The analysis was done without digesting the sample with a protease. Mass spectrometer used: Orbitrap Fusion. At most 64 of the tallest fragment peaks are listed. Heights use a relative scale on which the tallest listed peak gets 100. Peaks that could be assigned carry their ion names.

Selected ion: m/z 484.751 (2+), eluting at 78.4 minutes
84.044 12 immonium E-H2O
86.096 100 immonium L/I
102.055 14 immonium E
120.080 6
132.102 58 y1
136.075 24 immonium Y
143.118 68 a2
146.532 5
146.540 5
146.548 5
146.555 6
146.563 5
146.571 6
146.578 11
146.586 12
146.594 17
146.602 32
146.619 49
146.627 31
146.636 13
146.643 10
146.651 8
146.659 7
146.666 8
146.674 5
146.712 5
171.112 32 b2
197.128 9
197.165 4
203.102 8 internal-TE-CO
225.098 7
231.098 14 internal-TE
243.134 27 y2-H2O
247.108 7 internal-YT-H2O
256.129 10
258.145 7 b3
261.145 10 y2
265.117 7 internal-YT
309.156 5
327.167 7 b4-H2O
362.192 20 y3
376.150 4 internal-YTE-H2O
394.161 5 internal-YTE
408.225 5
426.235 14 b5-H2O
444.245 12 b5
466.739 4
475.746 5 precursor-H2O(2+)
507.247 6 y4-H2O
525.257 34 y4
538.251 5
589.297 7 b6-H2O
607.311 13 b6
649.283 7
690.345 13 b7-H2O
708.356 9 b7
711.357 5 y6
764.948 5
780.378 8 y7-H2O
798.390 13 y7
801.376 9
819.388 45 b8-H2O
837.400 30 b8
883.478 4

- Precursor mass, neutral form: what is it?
  The calculation (m/z − 1.00728) × 2 returns 967.487 Da.

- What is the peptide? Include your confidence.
  GLSSVYTEL (99%)

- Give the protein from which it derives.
  Probable UDP-sugar transporter protein SLC35A4 (SLC35A4, Q96G79), residues 200 to 208.

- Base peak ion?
  The ion immonium L/I gives the peak at m/z 86.096; it corresponds to the immonium ion of leucine or isoleucine.

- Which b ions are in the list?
  b2, b3, b5, b6, b7 and b8.

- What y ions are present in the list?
  y1, y2, y3, y4, y6 and y7.